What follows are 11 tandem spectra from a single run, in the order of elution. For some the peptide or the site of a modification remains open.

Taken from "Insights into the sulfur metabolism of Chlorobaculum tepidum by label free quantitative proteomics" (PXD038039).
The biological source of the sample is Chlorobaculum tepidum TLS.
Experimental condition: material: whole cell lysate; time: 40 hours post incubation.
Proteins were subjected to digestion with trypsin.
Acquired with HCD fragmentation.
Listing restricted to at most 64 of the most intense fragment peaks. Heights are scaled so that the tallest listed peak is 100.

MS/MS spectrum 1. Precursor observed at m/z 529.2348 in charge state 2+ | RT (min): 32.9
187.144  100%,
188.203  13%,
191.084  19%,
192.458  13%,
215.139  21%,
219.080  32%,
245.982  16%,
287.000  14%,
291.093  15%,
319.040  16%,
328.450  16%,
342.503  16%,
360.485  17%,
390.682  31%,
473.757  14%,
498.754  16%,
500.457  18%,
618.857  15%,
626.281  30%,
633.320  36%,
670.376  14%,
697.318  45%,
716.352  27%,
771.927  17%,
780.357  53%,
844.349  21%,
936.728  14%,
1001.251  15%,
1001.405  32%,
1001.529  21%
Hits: no peptide assigned

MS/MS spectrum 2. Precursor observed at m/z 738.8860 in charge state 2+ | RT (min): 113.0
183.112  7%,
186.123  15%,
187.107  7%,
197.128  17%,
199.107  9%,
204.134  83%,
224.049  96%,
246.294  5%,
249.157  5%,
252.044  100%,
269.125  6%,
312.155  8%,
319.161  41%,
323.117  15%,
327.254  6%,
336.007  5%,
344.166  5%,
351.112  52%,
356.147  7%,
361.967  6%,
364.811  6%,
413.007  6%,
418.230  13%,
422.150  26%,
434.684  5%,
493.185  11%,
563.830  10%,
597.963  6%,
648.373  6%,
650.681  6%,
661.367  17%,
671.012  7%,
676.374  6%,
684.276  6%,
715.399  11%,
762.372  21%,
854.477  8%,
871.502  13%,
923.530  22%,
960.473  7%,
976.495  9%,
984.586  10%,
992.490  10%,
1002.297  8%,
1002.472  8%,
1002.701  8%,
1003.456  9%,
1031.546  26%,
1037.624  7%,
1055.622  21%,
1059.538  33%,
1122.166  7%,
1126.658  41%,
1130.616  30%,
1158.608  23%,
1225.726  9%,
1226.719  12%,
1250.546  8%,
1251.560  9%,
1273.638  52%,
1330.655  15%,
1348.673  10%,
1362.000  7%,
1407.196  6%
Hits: no peptide assigned

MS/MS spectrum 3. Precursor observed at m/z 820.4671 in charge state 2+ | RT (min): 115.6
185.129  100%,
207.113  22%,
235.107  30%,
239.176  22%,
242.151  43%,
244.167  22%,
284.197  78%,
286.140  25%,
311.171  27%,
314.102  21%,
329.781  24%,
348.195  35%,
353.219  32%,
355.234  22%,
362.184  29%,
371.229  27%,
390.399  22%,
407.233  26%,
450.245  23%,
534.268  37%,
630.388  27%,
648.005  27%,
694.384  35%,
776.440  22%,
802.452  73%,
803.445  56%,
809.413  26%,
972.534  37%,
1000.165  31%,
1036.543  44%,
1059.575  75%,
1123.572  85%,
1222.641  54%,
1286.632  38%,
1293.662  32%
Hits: no peptide assigned
Several fragments fit a peptide of similar m/z: IAVAYSGGLDTSVM(ox)IK, 2+, precursor 820.93. Ions: b2 = 185.129, b3 = 284.197, b4 = 355.234, y3 = 407.233, y6 = 694.384, y7 = 809.413, y11 = 1123.572, y12 = 1286.632

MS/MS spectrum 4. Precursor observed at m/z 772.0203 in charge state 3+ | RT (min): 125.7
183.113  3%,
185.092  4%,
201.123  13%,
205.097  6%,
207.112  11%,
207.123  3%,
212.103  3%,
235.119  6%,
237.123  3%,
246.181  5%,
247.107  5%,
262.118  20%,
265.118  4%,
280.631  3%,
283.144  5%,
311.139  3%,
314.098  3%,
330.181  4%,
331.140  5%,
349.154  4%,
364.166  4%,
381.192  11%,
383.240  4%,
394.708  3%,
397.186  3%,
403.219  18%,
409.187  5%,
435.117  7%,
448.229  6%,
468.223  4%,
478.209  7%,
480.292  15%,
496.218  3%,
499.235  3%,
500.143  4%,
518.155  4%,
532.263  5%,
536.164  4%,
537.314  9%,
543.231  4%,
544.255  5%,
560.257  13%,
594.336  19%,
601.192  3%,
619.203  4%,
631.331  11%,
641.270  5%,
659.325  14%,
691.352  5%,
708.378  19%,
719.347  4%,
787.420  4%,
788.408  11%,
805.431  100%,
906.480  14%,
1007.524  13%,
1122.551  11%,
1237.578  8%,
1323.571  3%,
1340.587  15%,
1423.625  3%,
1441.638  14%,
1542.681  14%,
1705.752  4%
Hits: no reliable match

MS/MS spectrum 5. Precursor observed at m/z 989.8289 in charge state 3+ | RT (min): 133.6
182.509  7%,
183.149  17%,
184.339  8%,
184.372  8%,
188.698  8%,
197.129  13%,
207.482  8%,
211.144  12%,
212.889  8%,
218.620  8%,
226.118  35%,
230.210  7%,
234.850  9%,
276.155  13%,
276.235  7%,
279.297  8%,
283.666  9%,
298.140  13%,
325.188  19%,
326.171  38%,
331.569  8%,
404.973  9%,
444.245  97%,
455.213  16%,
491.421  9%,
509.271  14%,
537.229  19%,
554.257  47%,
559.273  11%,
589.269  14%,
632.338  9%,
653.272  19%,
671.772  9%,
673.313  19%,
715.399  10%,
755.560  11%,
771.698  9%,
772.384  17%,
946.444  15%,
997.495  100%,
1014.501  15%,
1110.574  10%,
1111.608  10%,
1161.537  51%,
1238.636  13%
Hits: no reliable match
Several fragments fit a peptide of similar m/z: TGGPPVPHAEAM(ox)PLDELGALPQVNDPAEK, 3+, precursor 989.49. Ions: y2 = 276.155, y4 = 444.245, b6 = 509.271, y5 = 559.273, y6 = 673.313, y7 = 772.384, y9 = 997.495, b11 = 1014.501, y10 = 1110.574, b12 = 1161.537, y12 = 1238.636

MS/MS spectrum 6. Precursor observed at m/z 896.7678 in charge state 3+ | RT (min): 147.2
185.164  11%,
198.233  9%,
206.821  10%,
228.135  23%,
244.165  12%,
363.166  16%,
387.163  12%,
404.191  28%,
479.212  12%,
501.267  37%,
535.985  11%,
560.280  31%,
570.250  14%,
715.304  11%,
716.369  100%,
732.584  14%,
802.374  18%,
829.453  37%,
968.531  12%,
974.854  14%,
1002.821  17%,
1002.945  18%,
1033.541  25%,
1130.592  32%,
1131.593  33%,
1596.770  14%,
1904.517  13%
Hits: no reliable match

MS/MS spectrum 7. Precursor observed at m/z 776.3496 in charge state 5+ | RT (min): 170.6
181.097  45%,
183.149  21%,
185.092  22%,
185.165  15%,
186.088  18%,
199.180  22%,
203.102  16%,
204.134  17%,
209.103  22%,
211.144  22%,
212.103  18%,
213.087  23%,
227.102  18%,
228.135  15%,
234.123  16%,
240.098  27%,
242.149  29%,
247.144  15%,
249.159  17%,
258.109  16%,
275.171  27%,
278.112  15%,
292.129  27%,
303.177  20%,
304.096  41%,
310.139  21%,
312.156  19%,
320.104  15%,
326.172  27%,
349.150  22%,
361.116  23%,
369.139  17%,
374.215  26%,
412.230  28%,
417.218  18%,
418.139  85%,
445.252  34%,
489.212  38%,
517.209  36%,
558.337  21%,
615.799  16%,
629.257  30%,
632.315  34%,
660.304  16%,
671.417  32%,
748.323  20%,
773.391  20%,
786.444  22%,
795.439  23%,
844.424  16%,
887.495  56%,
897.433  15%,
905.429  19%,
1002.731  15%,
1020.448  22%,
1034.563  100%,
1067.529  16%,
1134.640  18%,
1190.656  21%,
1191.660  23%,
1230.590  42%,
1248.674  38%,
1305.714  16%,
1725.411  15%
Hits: unassigned

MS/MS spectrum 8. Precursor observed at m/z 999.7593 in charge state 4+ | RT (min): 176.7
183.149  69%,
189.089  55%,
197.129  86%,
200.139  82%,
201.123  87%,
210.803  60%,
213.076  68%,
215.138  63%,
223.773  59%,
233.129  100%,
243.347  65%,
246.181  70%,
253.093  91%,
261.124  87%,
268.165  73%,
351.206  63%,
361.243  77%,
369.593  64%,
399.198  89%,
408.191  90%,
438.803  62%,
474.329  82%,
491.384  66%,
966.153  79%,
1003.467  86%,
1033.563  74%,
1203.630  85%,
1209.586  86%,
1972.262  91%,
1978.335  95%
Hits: no reliable match

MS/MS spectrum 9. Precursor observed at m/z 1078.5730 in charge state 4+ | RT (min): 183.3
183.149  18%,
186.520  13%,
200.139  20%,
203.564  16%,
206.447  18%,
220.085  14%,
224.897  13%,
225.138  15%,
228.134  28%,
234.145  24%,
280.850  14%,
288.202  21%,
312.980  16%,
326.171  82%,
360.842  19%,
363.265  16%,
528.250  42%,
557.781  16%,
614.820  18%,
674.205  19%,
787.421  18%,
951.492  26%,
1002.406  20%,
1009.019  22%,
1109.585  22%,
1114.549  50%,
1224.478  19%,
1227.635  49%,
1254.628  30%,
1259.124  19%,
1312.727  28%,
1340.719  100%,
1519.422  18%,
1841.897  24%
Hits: no peptide assigned

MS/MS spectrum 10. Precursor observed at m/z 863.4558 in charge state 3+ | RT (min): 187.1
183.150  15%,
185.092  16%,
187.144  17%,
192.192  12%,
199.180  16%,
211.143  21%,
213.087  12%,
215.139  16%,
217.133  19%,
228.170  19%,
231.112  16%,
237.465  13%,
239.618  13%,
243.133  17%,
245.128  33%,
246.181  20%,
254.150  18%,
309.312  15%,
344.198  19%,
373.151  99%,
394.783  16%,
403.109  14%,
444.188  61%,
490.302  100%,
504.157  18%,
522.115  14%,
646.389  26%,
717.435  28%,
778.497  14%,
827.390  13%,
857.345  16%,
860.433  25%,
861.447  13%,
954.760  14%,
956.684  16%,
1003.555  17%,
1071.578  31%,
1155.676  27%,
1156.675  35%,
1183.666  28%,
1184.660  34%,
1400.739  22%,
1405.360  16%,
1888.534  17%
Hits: unknown

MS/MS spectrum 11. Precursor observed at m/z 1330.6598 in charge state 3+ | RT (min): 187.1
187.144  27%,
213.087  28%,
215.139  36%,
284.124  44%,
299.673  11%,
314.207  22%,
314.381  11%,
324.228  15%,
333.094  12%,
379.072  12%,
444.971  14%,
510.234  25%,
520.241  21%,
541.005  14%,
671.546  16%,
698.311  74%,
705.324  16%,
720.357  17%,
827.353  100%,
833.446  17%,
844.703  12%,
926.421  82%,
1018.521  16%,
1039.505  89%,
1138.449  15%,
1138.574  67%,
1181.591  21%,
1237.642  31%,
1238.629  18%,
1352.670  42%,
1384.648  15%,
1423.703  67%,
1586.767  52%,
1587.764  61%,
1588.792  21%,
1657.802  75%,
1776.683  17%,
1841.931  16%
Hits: unidentified